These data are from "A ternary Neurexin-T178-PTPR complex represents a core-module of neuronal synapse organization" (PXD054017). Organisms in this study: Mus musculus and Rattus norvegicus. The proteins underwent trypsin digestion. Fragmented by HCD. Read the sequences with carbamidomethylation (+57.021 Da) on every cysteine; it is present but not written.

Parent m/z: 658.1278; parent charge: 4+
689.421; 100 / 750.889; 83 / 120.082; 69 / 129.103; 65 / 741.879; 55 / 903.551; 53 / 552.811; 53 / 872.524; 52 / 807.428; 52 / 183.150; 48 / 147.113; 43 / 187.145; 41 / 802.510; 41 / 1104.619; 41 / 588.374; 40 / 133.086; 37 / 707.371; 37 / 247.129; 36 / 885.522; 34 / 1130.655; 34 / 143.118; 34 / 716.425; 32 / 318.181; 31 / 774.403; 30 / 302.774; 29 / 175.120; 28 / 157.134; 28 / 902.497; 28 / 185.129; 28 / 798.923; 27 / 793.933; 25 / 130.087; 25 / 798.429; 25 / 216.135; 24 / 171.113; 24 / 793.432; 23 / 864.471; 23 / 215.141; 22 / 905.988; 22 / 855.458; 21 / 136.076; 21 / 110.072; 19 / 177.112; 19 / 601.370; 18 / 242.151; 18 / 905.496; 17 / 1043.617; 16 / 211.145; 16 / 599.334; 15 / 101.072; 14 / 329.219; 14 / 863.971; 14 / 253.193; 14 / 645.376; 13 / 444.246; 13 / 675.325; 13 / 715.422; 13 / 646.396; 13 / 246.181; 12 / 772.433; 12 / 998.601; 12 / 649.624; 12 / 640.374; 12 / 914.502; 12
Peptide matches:
1) SKLQELNRVESESLLTLTTQLVK (0.99)
Modified residues: none
Formula: C114H201N31O39
Theoretical neutral mass: 2628.4698 Da
Error: +4.7 ppm
Backbone bonds with an ion: 12 of 22
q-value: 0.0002
What each peak is:
  101.072 imm. Q
  129.103 y1-H2O
  130.087 y1-NH3
  147.113 y1
  216.135 b2
  246.181 y2
  329.219 b3
  444.246 internal LTTQ
  588.374 y5
  599.334 b10++
  689.421 y6
  707.371 b12++
  741.879 b13-H2O++
  750.889 b13++
  772.433 y14-H2O++
  798.429 b14-H2O++
  798.923 b14-NH3++
  802.510 y7
  807.428 b14++
  855.458 b15-NH3++
  863.971 b15++
  864.471 b15++ isotope
  903.551 y8
  905.496 b16-H2O++
  905.988 b16-NH3++
  914.502 b16++